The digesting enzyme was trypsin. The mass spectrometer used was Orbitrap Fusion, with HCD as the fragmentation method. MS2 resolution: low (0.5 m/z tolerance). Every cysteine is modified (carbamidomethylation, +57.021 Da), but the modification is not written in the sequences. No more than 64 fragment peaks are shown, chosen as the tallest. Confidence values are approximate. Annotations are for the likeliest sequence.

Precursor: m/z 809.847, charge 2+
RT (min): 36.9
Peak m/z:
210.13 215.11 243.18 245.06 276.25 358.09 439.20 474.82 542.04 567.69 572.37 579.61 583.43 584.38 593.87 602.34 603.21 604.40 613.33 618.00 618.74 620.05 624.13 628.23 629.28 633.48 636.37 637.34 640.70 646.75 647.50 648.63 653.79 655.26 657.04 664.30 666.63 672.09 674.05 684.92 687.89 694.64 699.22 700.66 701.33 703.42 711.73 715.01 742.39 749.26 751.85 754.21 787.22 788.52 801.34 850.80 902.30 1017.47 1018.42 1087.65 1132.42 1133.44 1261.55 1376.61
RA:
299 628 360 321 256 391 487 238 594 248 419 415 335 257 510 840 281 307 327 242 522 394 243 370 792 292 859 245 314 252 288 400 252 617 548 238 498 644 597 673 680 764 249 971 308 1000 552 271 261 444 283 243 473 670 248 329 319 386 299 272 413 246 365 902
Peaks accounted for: 276.25 -> y2 | 439.20 -> y3 | 701.33 -> y5 | 788.52 -> y6 | 902.30 -> y7 | 1017.47 -> y8 | 1132.42 -> y9 | 1261.55 -> y10 | 1376.61 -> y11 | 243.18 -> b2 | 358.09 -> b3 | 699.22 -> b6-H2O | 215.11 -> a2 | 602.34 -> y4 or b5 | 1018.42 -> y8 isotope | 1133.44 -> y9 isotope
Best match: LEDEDDNSVYYTR
Confidence: 99%
Modifications: none
Theoretical neutral mass: 1617.6795 Da
Matched intensity: 26%
Order not shown by the fragments: L1-E2, V9-Y10, T12-R13